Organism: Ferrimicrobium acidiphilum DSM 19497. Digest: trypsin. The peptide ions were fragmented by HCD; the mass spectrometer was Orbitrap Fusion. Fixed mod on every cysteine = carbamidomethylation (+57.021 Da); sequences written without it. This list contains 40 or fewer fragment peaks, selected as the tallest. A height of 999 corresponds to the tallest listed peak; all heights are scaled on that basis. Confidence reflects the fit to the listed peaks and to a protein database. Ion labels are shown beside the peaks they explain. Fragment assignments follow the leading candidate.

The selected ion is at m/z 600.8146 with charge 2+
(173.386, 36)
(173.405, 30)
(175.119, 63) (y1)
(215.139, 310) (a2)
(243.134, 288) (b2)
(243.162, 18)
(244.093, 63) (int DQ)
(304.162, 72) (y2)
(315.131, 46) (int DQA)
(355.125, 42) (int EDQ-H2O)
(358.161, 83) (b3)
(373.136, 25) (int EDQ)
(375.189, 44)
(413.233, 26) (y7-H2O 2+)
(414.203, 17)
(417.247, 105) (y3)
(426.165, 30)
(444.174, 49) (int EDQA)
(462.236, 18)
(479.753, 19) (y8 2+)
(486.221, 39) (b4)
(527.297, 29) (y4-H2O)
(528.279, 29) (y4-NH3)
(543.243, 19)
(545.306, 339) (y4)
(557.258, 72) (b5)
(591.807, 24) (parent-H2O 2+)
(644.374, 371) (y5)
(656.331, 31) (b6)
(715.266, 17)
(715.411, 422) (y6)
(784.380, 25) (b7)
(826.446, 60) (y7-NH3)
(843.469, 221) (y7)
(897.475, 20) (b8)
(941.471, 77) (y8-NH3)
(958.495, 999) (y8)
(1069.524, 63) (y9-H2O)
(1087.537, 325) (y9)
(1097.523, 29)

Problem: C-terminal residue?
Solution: Arginine, written R.

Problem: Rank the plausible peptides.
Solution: IEDQAVQLER
Assignment confidence: 99%

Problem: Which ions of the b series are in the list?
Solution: b2, b3, b4, b5, b6, b7 and b8.

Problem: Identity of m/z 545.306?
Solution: That's y4 at m/z 545.306, in other words the last 4 residues (QLER), charge 1+.

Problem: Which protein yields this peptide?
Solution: Uncharacterized protein (FEAC_06660, A0A0D8FYN0), residues 95 to 104.